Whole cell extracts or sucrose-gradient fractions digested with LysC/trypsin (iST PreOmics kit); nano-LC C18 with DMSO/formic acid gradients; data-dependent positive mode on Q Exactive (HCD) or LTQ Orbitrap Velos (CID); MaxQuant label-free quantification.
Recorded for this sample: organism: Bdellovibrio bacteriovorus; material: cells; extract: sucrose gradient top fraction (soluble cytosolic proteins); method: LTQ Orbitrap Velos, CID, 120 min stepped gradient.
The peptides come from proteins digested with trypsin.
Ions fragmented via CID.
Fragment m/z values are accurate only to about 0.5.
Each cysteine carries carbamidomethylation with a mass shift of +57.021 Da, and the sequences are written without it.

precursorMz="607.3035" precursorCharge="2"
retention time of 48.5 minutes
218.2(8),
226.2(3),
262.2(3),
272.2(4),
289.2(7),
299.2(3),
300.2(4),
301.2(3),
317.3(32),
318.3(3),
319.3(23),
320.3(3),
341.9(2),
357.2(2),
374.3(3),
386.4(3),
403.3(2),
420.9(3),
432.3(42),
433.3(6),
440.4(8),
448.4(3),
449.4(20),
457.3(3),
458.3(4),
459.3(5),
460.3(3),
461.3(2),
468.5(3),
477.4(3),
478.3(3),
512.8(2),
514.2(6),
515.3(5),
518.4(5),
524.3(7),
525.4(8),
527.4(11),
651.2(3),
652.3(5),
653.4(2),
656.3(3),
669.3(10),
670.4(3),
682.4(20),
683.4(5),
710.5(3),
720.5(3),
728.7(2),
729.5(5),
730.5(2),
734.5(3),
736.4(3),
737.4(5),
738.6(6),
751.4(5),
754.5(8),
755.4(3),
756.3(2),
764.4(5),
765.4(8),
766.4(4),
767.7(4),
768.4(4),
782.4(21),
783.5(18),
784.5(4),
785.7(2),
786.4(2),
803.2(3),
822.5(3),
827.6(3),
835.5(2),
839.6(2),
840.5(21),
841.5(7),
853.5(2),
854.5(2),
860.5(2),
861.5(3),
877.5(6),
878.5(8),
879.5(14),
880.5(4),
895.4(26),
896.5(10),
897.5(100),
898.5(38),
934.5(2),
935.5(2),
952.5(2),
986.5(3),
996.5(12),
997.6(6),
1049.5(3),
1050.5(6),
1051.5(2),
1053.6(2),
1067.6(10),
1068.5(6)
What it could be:
#1 CGVGGTHILGDK, secure
Precursor error: +0.3 ppm
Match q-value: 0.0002
Protein: Translation initiation factor (B9G79_17165, A0A1Z3NCH6)
Location: 89-100
Protein's organism: Bdellovibrio bacteriovorus
Peaks accounted for:
897.5	y9
432.3	y4
898.5	y9 iso1
317.3	b3
895.4	b9
319.3	y3
782.4	b8
840.5	y8
682.4	y6
449.4	y9++
783.5	y7
879.5	y9-H2O
996.5	y10
527.4	y11++ or y5-H2O
1067.6	b11
669.3	b7
896.5	b9 iso1
440.4	y9-H2O++
765.4	y7-H2O or b8-NH3
218.2	b2
841.5	y8 iso1
289.2	a3
997.6	y10 iso1
1068.5	b11 iso1
877.5	b9-H2O
433.3	y4 iso1
514.2	b6-H2O
683.4	y6 iso1
764.4	b8-H2O
784.5	y7 iso1
822.5	y8-H2O
262.2	y2
299.2	b3-H2O
670.4	b7 iso1
1049.5	b11-H2O
374.3	b4
1053.6	y11
403.3	a5
952.5	b10
934.5	b10-H2O